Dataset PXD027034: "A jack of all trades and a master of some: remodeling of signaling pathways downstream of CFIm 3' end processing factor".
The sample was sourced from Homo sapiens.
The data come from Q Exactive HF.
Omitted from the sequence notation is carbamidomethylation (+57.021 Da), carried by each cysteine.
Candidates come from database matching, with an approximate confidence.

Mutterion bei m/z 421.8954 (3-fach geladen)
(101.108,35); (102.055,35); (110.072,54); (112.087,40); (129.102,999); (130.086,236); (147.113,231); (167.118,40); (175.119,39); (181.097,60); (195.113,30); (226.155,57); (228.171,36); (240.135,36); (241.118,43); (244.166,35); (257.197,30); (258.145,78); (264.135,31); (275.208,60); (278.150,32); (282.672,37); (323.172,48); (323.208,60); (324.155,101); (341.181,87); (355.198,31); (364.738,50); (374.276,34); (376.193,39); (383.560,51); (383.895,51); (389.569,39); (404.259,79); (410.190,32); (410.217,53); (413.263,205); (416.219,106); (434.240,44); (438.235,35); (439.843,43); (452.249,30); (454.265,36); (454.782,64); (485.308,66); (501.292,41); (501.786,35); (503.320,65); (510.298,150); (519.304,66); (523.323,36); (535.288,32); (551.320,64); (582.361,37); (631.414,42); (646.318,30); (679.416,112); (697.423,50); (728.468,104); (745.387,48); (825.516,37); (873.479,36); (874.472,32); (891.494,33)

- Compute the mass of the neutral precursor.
  It is 1262.664 Da, since (m/z − 1.00728) × 3 gives that value.

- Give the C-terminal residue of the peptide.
  The residue is lysine (K).

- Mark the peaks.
  101.108 is a1; 102.055 is imm. E; 129.102 is y1-H2O; 130.086 is y1-NH3; 147.113 is y1; 167.118 is int(PP-CO); 195.113 is int(PP); 226.155 is int(PK); 228.171 is int(VK); 240.135 is b2-H2O; 241.118 is b2-NH3; 257.197 is y2-H2O; 258.145 is b2; 275.208 is y2; 323.208 is int(PPK); 341.181 is b3-H3PO4; 355.198 is int(PKE); 364.738 is y6++; 374.276 is y3; 404.259 is y7-H2O++; 413.263 is y7++; 416.219 is prec-NH3+++; 438.235 is b4-H3PO4; 452.249 is int(PPKE); 454.265 is int(PKEV); 454.782 is y8-H3PO4++; 485.308 is y4-H2O; 503.320 is y4; 510.298 is b9-H3PO4++; 519.304 is y9-H3PO4++; 535.288 is b5-H3PO4; 551.320 is int(PPKEV); 582.361 is int(PKEVK); 631.414 is y5; 679.416 is int(PPKEVK); 728.468 is y6; 825.516 is y7; 891.494 is b8-H3PO4

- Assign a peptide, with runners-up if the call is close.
  1) KET[Phospho]PPKEVKK - very high, 99%

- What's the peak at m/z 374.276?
  The peak at m/z 374.276 is the ion y3, which here means the last 3 residues (VKK), charge 1+.

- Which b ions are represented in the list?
  b2.